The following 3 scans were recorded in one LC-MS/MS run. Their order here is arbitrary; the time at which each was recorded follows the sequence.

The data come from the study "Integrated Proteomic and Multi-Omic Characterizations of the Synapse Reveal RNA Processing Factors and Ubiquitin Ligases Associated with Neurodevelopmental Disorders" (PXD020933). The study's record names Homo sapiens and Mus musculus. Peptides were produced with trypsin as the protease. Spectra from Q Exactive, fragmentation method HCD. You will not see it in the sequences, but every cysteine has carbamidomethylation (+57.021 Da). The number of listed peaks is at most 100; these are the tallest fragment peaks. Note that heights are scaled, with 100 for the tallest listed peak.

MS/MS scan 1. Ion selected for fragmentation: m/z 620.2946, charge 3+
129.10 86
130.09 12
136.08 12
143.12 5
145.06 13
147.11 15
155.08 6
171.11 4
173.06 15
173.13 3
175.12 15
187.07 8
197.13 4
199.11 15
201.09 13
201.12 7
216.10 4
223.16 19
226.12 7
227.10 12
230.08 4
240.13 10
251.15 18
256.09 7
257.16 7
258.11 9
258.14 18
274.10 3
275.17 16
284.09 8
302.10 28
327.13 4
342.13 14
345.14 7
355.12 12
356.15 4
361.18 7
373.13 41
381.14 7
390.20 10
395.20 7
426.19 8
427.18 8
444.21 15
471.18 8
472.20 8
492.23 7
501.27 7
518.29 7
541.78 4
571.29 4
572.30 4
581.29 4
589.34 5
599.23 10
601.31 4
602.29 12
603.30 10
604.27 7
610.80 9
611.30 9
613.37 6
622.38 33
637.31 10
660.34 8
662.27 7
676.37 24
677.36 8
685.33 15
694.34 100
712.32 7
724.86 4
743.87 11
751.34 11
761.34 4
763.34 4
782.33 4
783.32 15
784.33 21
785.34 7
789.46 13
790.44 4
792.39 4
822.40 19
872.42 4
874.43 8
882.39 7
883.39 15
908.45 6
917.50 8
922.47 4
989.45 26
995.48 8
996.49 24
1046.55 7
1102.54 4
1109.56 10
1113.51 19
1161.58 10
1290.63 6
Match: N[Deamidated]GEAVPEDEQISAKDQK [very high, 99%]
Marked peaks: y1-H2O 129.10 | y1-NH3 130.09 | a2 145.06 | y1 147.11 | b2 173.06 | y2-H2O 257.16 | int(GEA) 258.11 | y2-NH3 258.14 | a3 274.10 | y2 275.17 | b3-H2O 284.09 | b3 302.10 | int(PED) 342.13 | a4 345.14 | b4-H2O 355.12 | b4 373.13 | y3 390.20 | a5 444.21 | int(PEDE) 471.18 | b5 472.20 | y4-NH3 501.27 | y4 518.29 | y5-NH3 572.30 | y10++ 581.29 | int(PEDEQ) 599.23 | y11-NH3++ 637.31 | y6 676.37 | y12-H2O++ 685.33 | y12++ 694.34 | int(PEDEQI) 712.32 | y13++ 743.87 | y16++ 872.42 | y8 917.50 | y9 1046.55 | y10 1161.58 | y11 1290.63
Retention time: 30.4 min

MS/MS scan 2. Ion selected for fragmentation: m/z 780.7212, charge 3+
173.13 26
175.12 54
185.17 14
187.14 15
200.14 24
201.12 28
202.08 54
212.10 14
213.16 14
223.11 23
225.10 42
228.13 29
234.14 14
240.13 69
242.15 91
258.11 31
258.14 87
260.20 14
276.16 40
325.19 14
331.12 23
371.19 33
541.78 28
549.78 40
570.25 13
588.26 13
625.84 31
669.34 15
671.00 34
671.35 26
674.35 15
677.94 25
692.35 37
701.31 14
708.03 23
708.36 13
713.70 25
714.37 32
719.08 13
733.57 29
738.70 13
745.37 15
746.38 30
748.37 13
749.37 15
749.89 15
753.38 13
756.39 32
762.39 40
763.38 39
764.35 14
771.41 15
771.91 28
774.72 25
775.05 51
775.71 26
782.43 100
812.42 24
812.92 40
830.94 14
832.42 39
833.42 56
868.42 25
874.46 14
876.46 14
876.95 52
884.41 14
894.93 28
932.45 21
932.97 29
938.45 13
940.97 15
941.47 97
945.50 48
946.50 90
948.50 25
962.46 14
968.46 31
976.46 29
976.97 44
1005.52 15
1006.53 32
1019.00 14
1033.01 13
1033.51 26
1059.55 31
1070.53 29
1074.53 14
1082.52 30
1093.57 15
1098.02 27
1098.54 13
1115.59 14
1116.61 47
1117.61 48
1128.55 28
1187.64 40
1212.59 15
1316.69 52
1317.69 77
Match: SNEKEQLQGLN[Deamidated]DRFAGYIEK [high, 85%]; SNEKEQLQ[Deamidated]GLNDRFAGYIEK [very low, 10%]
Positional isomers that this scan does not fully resolve.
Marked peaks (best match): b2 202.08 | y2-H2O 258.14 | y2 276.16 | b3 331.12 | int(EQL) 371.19 | y9++ 549.78 | b5-H2O 570.25 | b5 588.26 | y12++ 692.35 | y18+++ 713.70 | b13-H2O++ 748.37 | y13++ 756.39 | parent-H2O+++ 774.72 | parent-NH3+++ 775.05 | y14++ 812.92 | y15-NH3++ 868.42 | y15++ 876.95 | b16++ 894.93 | y16-H2O++ 932.45 | y16-NH3++ 932.97 | y16++ 941.47 | b17++ 976.46 | y17++ 1005.52 | b18++ 1033.01 | b18++ isotope 1033.51 | y9 1098.54
Retention time: 56.8 min

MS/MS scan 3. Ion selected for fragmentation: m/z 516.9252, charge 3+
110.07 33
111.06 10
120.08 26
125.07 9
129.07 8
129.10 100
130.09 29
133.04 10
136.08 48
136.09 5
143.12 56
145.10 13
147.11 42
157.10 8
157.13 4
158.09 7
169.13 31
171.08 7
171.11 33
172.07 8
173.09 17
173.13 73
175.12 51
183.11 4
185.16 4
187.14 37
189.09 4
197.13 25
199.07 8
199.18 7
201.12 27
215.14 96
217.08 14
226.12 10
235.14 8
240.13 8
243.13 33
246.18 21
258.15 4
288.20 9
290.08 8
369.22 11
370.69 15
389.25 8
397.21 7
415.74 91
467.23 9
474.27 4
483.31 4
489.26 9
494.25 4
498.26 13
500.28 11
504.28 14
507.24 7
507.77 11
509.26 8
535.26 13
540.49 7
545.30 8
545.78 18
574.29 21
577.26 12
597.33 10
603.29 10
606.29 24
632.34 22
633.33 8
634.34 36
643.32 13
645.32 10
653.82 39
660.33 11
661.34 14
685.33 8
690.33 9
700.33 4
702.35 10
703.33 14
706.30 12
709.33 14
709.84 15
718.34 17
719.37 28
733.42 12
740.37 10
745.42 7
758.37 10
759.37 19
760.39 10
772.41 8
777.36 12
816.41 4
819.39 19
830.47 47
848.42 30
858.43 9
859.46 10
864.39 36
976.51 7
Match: LETDNKELACEVK [very high, 99%]
Marked peaks: y1-H2O 129.10 | y1-NH3 130.09 | imm(C(cam)) 133.04 | y1 147.11 | a2 215.14 | b2 243.13 | y2 246.18 | y4 535.26 | y9++ 545.78 | y10++ 603.29 | y5 606.29 | y11++ 653.82 | y6-NH3 702.35 | y12-H2O++ 709.33 | y12-H2O++ isotope 709.84 | y12++ 718.34 | y6 719.37 | y7 848.42 | y8 976.51
Retention time: 29.3 min